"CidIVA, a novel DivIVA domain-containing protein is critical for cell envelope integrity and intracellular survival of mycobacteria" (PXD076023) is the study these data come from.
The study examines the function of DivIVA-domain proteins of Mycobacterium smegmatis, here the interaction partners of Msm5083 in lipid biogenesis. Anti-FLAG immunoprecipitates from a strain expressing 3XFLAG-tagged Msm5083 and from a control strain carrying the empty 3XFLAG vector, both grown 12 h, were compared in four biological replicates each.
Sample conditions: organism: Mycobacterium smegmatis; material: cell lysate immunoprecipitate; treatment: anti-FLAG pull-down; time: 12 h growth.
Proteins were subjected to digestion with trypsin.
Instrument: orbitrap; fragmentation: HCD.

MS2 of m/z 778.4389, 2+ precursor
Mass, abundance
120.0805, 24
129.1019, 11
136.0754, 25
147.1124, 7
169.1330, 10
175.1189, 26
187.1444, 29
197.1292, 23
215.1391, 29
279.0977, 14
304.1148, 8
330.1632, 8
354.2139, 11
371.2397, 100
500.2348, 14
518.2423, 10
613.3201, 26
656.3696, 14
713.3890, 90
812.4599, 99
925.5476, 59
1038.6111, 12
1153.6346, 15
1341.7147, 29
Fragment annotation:
175.1189: y1 +R
371.2397: y3 +PV
656.3696: y6 +GLD
713.3890: y7 +G
812.4599: y8 +V
925.5476: y9 +I
1038.6111: y10 +L
1153.6346: y11 +D
1341.7147: y13 +ST
215.1391: b2 +LT
518.2423: b5 +STD
354.2139: y3-17
197.1292: b2-18
500.2348: b5-18
613.3201: b6-18
187.1444: a2
304.1148: STD internal
330.1632: TDL internal
Suggested sequence: LTSTDLIVGGLDPVR - very strong, 99%
Modified residues: none | Precursor error: +1.0 ppm | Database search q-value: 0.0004 | Measured neutral mass: 1554.863 Da | Residues the ladder does not order: L1-T2, S3-T4, G10-D12, P13-V14